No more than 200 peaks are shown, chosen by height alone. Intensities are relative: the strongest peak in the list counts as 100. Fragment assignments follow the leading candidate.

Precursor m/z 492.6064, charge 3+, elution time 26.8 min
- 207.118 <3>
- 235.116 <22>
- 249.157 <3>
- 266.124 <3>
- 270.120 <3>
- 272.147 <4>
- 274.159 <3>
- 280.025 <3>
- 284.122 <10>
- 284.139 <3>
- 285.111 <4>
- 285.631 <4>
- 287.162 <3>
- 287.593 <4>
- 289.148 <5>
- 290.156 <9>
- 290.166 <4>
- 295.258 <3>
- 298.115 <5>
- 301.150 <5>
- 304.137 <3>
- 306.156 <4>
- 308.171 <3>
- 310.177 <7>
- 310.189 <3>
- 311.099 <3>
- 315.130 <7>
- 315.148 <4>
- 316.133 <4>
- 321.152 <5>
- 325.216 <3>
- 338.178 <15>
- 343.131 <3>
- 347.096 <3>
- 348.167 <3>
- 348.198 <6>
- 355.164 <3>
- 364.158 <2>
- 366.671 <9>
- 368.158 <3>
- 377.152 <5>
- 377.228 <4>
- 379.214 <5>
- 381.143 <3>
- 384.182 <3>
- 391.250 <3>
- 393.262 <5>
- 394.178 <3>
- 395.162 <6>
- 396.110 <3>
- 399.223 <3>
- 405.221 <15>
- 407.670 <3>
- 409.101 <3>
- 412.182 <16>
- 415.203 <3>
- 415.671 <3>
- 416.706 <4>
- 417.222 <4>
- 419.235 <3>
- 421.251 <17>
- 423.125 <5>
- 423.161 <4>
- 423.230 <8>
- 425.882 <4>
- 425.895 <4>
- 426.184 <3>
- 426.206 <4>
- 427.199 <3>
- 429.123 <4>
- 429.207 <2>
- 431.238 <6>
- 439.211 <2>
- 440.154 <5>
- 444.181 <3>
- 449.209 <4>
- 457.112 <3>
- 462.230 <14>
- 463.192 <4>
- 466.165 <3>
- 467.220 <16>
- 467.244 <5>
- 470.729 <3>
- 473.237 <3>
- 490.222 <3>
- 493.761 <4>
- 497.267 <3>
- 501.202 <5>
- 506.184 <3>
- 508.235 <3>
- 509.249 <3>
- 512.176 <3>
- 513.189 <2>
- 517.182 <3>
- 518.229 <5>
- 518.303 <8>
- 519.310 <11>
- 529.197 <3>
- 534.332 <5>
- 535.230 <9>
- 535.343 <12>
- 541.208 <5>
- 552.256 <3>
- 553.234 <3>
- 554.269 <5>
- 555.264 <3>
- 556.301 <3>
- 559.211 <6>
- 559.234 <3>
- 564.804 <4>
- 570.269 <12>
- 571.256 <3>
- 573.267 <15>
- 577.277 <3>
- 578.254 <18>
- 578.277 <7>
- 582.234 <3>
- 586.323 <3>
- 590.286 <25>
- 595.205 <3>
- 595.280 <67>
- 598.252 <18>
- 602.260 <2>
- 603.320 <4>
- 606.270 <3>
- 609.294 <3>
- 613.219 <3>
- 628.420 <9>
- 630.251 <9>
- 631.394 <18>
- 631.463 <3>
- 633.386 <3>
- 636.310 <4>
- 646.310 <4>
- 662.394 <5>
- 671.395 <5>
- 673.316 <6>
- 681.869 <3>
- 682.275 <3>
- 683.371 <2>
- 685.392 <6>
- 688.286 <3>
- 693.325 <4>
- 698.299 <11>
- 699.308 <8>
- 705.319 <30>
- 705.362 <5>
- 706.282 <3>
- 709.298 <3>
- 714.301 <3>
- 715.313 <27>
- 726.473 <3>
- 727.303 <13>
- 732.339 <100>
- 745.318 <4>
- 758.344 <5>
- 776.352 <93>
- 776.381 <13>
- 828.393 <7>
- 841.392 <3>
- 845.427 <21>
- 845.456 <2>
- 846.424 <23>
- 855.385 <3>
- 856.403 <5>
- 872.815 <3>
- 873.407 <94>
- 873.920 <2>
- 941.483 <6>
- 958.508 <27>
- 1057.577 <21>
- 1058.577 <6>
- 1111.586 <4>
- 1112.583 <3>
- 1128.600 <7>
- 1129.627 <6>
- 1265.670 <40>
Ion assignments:
| m/z | ion |
|---|---|
| 338.178 | y2 |
| 467.220 | y3 |
| 595.280 | y4 |
| 732.339 | y5 |
| 366.671 | y5 2+ |
| 845.427 | y6 |
| 958.508 | y7 |
| 1057.577 | y8 |
| 1128.600 | y9 |
| 564.804 | y9 2+ |
| 1265.670 | y10 |
| 681.869 | y11 2+ |
| 348.198 | b3 |
| 419.235 | b4 |
| 518.303 | b5 |
| 631.394 | b6 |
| 321.152 | y2-NH3 |
| 449.209 | y3-H2O |
| 577.277 | y4-H2O |
| 578.254 | y4-NH3 |
| 715.313 | y5-NH3 |
| 828.393 | y6-NH3 |
| 941.483 | y7-NH3 |
| 1111.586 | y9-NH3 |
| 556.301 | y9-NH3 2+ |
| 726.473 | b7-H2O |
| 306.156 | internal-PHA |
| 308.171 | internal-HAV |
| 377.152 | internal-HQE-H2O |
| 395.162 | internal-HQE |
| 405.221 | internal-PHAV |
| 421.251 | internal-HAVI |
| 846.424 | y6 iso1 |
| 1058.577 | y8 iso1 |
| 1112.583 | y9-NH3 iso1 |
Plausible peptides:
1. IPHAVIIHQEYR (confident, 99%)
PTMs: none
Molecular formula: C68H106N20O17
Calculated monoisotopic mass: 1474.8045 Da
Error: -4.8 ppm
Matched intensity: 37%
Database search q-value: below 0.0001
Protein: Complement factor H-like (LOC116046164, A0A8C9X943)
Observed mass: 1474.797 Da
Order not shown by the fragments: Y11-R12

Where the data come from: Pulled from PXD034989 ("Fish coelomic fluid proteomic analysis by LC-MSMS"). The proteins had been digested by trypsin. The instrument used was timsTOF Pro.